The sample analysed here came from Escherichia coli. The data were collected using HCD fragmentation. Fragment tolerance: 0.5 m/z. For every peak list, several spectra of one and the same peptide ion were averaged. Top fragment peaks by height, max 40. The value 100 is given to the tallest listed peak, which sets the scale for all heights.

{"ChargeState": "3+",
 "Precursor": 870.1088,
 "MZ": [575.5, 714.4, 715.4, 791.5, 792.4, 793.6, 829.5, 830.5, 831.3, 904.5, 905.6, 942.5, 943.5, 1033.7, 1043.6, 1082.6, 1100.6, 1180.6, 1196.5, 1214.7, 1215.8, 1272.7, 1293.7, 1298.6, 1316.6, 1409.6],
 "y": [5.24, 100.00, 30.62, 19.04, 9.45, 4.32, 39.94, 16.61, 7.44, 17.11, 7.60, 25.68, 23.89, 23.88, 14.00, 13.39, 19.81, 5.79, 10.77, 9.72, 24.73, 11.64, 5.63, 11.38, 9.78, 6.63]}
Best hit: TDLDKL[Label:13C(6)]VIEMETNGTIDPEEAIR - secure, 99%
Explained intensity: 77% | Bond coverage: 10 of 22 | Protein match: DNA-directed RNA polymerase subunit alpha (rpoA, P0A7Z4) | Protein positions: 196-218 | Organism: Escherichia coli
Fragment matches: y6 714.4; y6 13C 715.4; b7 791.5; b7 13C 792.4; y7 829.5; y7 13C 830.5; b8 904.5; b8 13C 905.6; y8 942.5; b9 1033.7; y9 1043.6; y19(2+) or y10-18 1082.6; y10 1100.6; y21(2+) or y11-18 1196.5; y11 1214.7; b11 1293.7